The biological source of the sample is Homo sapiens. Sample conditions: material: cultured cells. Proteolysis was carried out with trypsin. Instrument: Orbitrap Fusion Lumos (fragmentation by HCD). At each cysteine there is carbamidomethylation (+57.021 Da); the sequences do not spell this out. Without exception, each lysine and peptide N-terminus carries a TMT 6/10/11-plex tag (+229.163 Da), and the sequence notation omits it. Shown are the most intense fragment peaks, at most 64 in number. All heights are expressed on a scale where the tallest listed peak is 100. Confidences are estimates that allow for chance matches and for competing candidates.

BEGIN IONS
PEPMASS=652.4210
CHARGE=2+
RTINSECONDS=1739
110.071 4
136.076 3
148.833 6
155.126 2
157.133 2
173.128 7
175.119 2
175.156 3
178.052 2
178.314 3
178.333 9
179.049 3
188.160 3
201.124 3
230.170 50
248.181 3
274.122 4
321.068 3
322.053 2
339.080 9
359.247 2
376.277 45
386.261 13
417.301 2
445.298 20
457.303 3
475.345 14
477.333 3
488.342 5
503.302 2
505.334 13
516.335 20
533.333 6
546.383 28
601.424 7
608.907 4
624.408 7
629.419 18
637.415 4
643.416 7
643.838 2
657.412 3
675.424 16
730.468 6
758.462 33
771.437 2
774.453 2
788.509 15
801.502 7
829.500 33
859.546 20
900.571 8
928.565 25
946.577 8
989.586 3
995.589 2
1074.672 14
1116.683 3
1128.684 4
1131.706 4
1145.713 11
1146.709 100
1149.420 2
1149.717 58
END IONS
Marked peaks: 230.17 is whole tag, 359.25 is y1-NH3, 376.28 is y1, 457.30 is b2, 475.35 is y2, 516.34 is a3, 546.38 is y3, 629.42 is y4-H2O, 643.42 is p-H2O(2+), 657.41 is b4, 730.47 is a5, 758.46 is b5, 801.50 is a6, 829.50 is b6, 900.57 is a7, 928.57 is b7
Best hit: QVSLTAVK
Probability correct: 0.90
Mods: only the fixed ones
Molecular formula: C53[13C]8H108N12[15N]2O16
Precursor error: -0.2 ppm
Intensity explained: 42%
Bond coverage: 5 of 7
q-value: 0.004
Organism: Homo sapiens
Measured neutral mass: 1302.827 Da